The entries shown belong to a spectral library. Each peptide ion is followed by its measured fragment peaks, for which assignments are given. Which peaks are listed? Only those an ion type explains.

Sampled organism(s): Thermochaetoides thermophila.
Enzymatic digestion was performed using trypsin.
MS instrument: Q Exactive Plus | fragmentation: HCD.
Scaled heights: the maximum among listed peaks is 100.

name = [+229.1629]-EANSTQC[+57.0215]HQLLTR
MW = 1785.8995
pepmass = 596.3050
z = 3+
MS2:
1) 110.071; 60 "Imm-H"
2) 133.043; 58 "Imm-C(cam)"
3) 175.118; 50 "y1"
4) 230.169; 36 "intact tag"
5) 384.229; 33 "y6 2+"
6) 389.248; 31 "y3"
7) 502.333; 56 "y4"
8) 590.631; 38 "precursor-NH3 3+"
9) 590.964; 47 "precursor-NH3 3+ 13C"
10) 630.392; 100 "y5"
11) 631.324; 64 "b4"
12) 643.292; 40 "b9 2+"
13) 732.370; 50 "b5"
14) 767.450; 92 "y6"
15) 860.432; 60 "b6"
16) 927.480; 69 "y7"
17) 1020.461; 41 "b7"
Chance of being right: 99%

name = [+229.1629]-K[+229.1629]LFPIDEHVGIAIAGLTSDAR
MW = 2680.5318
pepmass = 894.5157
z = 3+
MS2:
1) 110.071; 30 "Imm-H"
2) 175.118; 7 "y1"
3) 230.169; 11 "intact tag"
4) 246.155; 46 "y2"
5) 267.108; 6 "EH internal"
6) 424.293; 14 "b3 2+"
7) 529.361; 8 "b5 2+"
8) 586.875; 53 "b6 2+"
9) 587.427; 9 "b1"
10) 651.396; 64 "b7 2+"
11) 700.511; 10 "b2"
12) 719.366; 21 "y7"
13) 719.925; 89 "b8 2+"
14) 769.460; 26 "b9 2+"
15) 790.403; 33 "y8"
16) 797.970; 52 "b10 2+"
17) 847.579; 23 "b3"
18) 854.513; 19 "b11 2+"
19) 888.512; 5 "precursor-H2O 3+"
20) 890.031; 22 "b12 2+"
21) 903.487; 27 "y9"
22) 946.571; 7 "b13 2+"
23) 974.524; 49 "y10"
24) 1057.716; 5 "b5"
25) 1087.609; 16 "y11"
26) 1144.629; 100 "y12"
27) 1172.742; 30 "b6"
28) 1243.698; 34 "y13"
29) 1301.785; 34 "b7"
Chance of being right: 99%